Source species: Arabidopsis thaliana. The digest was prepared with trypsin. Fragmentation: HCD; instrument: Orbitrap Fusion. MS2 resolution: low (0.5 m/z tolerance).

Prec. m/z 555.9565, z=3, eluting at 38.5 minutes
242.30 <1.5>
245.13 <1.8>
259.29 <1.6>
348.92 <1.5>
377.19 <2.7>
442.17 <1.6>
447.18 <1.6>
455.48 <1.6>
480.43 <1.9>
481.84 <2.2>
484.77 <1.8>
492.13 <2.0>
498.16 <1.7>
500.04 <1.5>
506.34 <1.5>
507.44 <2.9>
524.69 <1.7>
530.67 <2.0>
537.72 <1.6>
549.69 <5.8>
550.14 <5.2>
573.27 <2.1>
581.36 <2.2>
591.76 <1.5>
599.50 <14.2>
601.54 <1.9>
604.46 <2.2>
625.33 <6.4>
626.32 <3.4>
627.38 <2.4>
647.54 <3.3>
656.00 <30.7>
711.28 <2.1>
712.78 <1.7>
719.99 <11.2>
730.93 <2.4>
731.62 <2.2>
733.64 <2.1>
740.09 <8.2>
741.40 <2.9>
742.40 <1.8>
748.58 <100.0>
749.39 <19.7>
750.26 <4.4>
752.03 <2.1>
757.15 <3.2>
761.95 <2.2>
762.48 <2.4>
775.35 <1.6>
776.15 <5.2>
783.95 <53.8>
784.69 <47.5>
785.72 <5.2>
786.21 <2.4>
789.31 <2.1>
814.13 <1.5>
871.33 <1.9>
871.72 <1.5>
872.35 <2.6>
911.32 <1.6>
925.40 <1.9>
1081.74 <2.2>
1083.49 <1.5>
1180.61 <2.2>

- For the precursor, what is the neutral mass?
  In daltons, 1664.848, from (m/z − 1.00728) × 3.

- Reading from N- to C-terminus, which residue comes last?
  Arginine, written R.

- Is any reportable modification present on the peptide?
  Nope.

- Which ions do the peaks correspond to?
  377.19 y3 +TTR, 625.33 y5 +TF, 549.69 y9 2+, 599.50 y10 2+ +V, 656.00 y11 2+ +L, 719.99 y12 2+ +Q, 748.58 y13 2+ +G, 783.95 y14 2+ +A, 740.09 y6 or y13-NH3 2+, 626.32 y5 isotope

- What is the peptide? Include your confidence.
  VAGQLVSRDDTFTTR
Posterior probability: 99%

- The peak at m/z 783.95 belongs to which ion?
  The ion y14 2+ gives the peak at m/z 783.95; it corresponds to the last 14 residues (AGQLVSRDDTFTTR), charge 2+.

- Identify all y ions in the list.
  y3, y5, y9, y10, y11, y12, y13 and y14.